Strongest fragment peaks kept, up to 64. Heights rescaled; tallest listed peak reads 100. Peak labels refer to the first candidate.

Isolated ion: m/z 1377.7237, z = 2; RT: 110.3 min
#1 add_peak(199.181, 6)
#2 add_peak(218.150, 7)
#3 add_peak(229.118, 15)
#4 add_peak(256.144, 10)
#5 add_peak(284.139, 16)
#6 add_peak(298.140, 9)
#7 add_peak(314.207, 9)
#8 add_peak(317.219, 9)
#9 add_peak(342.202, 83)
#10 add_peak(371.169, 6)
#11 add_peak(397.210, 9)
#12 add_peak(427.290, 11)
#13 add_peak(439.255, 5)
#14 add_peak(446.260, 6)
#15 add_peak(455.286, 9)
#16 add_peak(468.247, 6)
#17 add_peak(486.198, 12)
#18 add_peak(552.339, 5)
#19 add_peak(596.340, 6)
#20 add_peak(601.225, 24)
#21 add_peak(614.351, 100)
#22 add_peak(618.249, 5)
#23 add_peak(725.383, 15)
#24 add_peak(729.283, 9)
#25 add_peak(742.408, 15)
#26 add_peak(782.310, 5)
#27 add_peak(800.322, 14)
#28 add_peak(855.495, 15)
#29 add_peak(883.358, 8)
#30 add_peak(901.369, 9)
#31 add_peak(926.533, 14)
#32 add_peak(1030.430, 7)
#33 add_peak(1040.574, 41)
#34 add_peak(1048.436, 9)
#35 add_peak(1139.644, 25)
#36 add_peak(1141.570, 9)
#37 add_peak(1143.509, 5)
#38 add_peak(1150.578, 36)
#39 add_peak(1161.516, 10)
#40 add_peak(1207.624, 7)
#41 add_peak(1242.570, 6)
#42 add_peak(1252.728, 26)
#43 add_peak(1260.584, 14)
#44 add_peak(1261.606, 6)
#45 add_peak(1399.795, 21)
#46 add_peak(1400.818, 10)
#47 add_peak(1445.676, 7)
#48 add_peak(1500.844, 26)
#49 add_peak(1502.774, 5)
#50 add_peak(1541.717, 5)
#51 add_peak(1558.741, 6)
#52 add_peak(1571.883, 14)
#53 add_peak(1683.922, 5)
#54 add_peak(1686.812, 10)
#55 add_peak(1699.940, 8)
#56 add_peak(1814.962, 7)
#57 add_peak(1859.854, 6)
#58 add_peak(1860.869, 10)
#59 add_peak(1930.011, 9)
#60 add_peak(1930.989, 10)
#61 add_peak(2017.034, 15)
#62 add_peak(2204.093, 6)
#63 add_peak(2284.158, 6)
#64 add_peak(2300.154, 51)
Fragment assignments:
y2	218.150
b2	229.118
internal PW-CO	256.144
internal PW	284.139
internal PAE	298.140
a3	314.207
y3	317.219
b3	342.202
internal PWS	371.169
internal PAEV	397.210
a4	427.290
internal DIIP	439.255
y4	446.260
b4	455.286
internal PAEVA	468.247
internal PWSD	486.198
b5	552.339
y6-H2O	596.340
internal PWSDD	601.225
y6	614.351
y7-NH3	725.383
internal PWSDDQ	729.283
y7	742.408
y8	855.495
y9	926.533
y10	1040.574
y11	1139.644
y21-H2O²⁺	1141.570
y21²⁺	1150.578
y12	1252.728
y13	1399.795
y14	1500.844
y15	1571.883
y16	1699.940
y17	1814.962
y18	1930.011
y19	2017.034
y21	2300.154
Top hit: IDIIPWSDDQATFLVNALQPAEVAK - almost certain, 99%
Matched intensity: 79%
Bonds covered: 21 of 24
Taxon: Paracoccus denitrificans
Measured neutral mass: 2753.433 Da
Residues the ladder does not order: I1-D2, P20-A21, A24-K25

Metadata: Sample source (organism): Paracoccus denitrificans SD1. The sample: material: cells. Digested with trypsin. Instrument: Orbitrap Exploris 480, HCD.